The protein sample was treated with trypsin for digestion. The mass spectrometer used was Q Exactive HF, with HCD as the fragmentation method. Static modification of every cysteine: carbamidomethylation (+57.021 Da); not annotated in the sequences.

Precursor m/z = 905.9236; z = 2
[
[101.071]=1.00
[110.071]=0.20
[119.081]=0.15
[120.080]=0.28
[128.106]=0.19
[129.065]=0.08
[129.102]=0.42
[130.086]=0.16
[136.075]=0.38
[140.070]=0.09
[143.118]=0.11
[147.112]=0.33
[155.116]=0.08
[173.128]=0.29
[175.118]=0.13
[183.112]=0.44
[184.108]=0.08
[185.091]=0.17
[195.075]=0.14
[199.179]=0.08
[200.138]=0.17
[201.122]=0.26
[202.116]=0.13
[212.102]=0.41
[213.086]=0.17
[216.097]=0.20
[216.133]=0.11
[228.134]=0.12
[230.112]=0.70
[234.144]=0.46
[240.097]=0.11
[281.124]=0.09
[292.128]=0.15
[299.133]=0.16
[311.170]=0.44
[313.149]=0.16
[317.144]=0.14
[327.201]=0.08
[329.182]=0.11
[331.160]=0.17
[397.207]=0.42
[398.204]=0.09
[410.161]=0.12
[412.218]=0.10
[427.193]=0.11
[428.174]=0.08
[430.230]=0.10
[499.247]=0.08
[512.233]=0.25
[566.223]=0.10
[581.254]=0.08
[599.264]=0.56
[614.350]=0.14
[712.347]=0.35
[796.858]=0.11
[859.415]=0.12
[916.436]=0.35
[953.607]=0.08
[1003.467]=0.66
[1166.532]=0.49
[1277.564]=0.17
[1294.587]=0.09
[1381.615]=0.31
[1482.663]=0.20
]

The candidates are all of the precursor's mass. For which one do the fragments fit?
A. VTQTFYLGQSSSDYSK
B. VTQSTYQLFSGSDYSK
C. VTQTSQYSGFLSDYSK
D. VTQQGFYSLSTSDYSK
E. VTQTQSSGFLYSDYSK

C

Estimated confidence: 0.99
Ion assignments:
ion	m/z
Imm-Q	101.071
Imm-F	120.080
y1-H2O	129.102
y1-NH3	130.086
Imm-Y	136.075
y1	147.112
a2	173.128
b2-H2O	183.112
b2	201.122
int TQ-CO	202.116
int TQ-H2O	212.102
int SQ	216.097
y2-H2O	216.133
int TQ	230.112
y2	234.144
int QY	292.128
int QTS-H2O	299.133
b3-H2O	311.170
int TQT-H2O	313.149
int QTS	317.144
b3	329.182
int TQT	331.160
y3	397.207
b4-H2O	412.218
b4	430.230
b5-H2O	499.247
y4	512.233
y5-H2O	581.254
y5	599.264
y6	712.347
y14-H2O++	796.858
y7	859.415
y8	916.436
y9	1003.467
y10	1166.532
y11-NH3	1277.564
y11	1294.587
y12	1381.615
y13	1482.663